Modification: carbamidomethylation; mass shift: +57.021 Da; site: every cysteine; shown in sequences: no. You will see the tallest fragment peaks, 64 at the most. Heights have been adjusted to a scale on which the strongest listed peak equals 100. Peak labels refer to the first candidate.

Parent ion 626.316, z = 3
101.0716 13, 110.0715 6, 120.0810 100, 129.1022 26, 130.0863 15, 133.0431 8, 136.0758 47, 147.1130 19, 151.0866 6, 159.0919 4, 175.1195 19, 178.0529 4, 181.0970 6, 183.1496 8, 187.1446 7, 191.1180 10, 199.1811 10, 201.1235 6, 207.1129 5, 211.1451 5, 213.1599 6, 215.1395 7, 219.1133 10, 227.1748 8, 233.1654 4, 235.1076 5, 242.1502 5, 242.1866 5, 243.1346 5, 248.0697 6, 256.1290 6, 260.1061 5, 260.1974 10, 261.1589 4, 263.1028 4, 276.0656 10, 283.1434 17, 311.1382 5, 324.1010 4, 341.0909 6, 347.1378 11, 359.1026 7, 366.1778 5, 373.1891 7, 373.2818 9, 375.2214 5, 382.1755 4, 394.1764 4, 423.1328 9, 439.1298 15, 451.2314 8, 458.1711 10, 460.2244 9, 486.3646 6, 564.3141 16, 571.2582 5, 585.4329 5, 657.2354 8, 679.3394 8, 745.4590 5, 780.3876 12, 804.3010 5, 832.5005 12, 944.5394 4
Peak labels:
* 147.11 = y1 +K
* 260.20 = y2 +L
* 373.28 = y3 +L
* 187.14 = y3²⁺
* 486.36 = y4 +L
* 585.43 = y5 +V
* 745.46 = y6 +C
* 832.50 = y7 +S
* 219.11 = b2 +FA
* 382.18 = b3 +Y
* 657.24 = b5 +CD
* 804.30 = b6 +F
* 129.10 = y1-H2O
* 130.09 = y1-NH3
* 242.19 = y2-H2O
* 191.12 = a2
* 199.18 = LL-CO internal
* 207.11 = AY-CO internal
* 213.16 = VL internal
* 227.17 = LL internal
* 233.17 = FI-CO internal
* 235.11 = AY internal
* 242.15 = IQ internal
* 248.07 = SC internal
* 260.11 = CV internal
* 261.16 = FI internal
* 263.10 = DF internal
* 276.07 = CD internal
* 324.10 = YC internal
* 347.14 = SCV internal
* 373.19 = CVL internal
* 423.13 = CDF internal
* 439.13 = YCD internal
* 460.22 = SCVL internal
* 101.07 = immonium Q
* 120.08 = immonium F
* 133.04 = immonium C(cam)
* 136.08 = immonium Y
Best candidate: FAYCDFIQSCVLLLK
Certainty: firm
Intensity explained: 70%; Protein: EF-hand calcium-binding domain-containing protein 6 (EFCAB6, Q5THR3); Position in protein: 1379-1393; Observed mass: 1875.926 Da

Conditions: The origin of the sample is Homo sapiens. Experimental condition: material: ejaculated spermatozoa. Enzyme used for proteolysis: trypsin. The fragmentation method was HCD.